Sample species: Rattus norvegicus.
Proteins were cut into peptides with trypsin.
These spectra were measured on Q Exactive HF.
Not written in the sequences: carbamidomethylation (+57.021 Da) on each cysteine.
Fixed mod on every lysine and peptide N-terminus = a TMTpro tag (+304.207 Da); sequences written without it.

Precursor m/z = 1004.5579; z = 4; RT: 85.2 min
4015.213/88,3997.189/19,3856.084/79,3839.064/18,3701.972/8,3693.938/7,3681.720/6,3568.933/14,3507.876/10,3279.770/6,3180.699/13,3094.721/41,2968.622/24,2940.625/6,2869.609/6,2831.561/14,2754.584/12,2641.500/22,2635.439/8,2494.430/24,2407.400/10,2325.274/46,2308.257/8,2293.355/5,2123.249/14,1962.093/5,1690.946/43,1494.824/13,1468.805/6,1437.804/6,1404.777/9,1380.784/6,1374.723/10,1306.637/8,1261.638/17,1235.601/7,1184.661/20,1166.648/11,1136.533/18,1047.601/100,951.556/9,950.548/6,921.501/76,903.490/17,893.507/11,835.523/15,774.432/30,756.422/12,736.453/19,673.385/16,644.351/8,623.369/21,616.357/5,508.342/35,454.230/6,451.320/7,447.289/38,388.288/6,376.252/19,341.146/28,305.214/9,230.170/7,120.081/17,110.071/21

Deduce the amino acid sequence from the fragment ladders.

Neutral mass 4014.202 Da (precursor m/z 1004.5579, 4+).

Start at 19.018 (water plus a proton) and follow the y series from the C-terminus:
y1 451.320: +432.302 = K(+304.21)
y2 508.342: +57.022 = G
y3 623.369: +115.027 = D
y4 736.453: +113.084 = L/I
y5 835.523: +99.070 = V
y6 950.548: +115.025 = D
y7 1047.601: +97.053 = P
y8 1184.661: +137.060 = H
y10 1380.784: +196.123 = a gap that may be P + V (this step gives no order)
y11 1437.804: +57.020 = G
y12 1494.824: +57.020 = G
y14 1690.946: +196.122 = a gap that may be P + V (this step gives no order)
y15 2123.249: +432.303 = K(+304.21)
y17 2293.355: +170.106 = a gap that may be A + V, or G + L/I (this step gives no order)
y18 2407.400: +114.045 = N
y19 2494.430: +87.030 = S
y20 2641.500: +147.070 = F
y21 2754.584: +113.084 = L/I
y22 2869.609: +115.025 = D
y24 3094.721: +225.112 = a gap that may be P + Q (this step gives no order)
y(n) 3568.933: +474.212 = an unassigned stretch
End of the y ladder to MH+: 446.28 = a gap consistent with A + A, after taking off the terminal +304.21

From the N-terminus, the b series, with one proton (1.007) as its origin:
b1 376.252: +375.245 = A with the terminal +304.21
b2 447.289: +71.037 = A
b4 673.385: +226.096 = a gap that may be E + P (this step gives no order)
b5 774.432: +101.047 = T
b6 921.501: +147.069 = F
b(n) 1261.638: +340.137 = an unassigned stretch
b(n) 1374.723: +113.085 = L/I
b(n) 2325.274: +950.551 = an unassigned stretch
b(n) 2635.439: +310.165 = an unassigned stretch
b(n) 2831.561: +196.122 = a gap that may be P + V (this step gives no order)
b(n) 2968.622: +137.061 = H
b(n) 3180.699: +212.077 = a gap that may be D + P (this step gives no order)
b(n) 3279.770: +99.071 = V
b(n) 3507.876: +228.106 = a gap that may be D + L/I, or E + V, or M + P (this step gives no order)
From the end of the b ladder to the whole peptide (MH+, less water): 489.32 = a gap that may be G + K(+304.21) (this step gives no order)

These steps get as far as AA<226.096>TF<225.112>DLFSN<170.106>K<196.122>GG<196.122>HPDVLDGK, leaving the gaps open. L stands for leucine or isoleucine, which have the same mass.

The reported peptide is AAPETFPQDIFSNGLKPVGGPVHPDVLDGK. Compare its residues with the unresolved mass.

226.096 Da is PE, whose residues add up to 226.095.
225.112 Da is PQ, whose residues add up to 225.111.
170.106 Da is GL, whose residues add up to 170.106.
196.122 Da is PV, whose residues add up to 196.121.
196.122 Da is PV, whose residues add up to 196.121.
The peptide's calculated mass is 4014.204 Da.

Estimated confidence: high, 99%
Identified fragments: 110.07 Imm-H, 120.08 Imm-F, 305.21 intact tag, 341.15 internal PQD, 376.25 b1, 447.29 b2, 451.32 y1, 454.23 internal PQDI, 508.34 y2, 623.37 y3, 673.39 b4, 736.45 y4, 756.42 b5-H2O, 774.43 b5, 835.52 y5, 893.51 a6, 903.49 b6-H2O, 921.50 b6, 950.55 y6, 1047.60 y7, 1166.65 y8-H2O, 1184.66 y8, 1261.64 b9, 1374.72 b10, 1380.78 y10, 1437.80 y11, 1494.82 y12, 1690.95 y14, 2123.25 y15, 2293.36 y17, 2308.26 b16-NH3, 2325.27 b16, 2407.40 y18, 2494.43 y19, 2635.44 b20, 2641.50 y20, 2754.58 y21, 2831.56 b22, 2869.61 y22, 2940.63 a23, 2968.62 b23, 3094.72 y24, 3180.70 b25, 3279.77 b26, 3507.88 b28, 3568.93 y28, 4015.21 precursor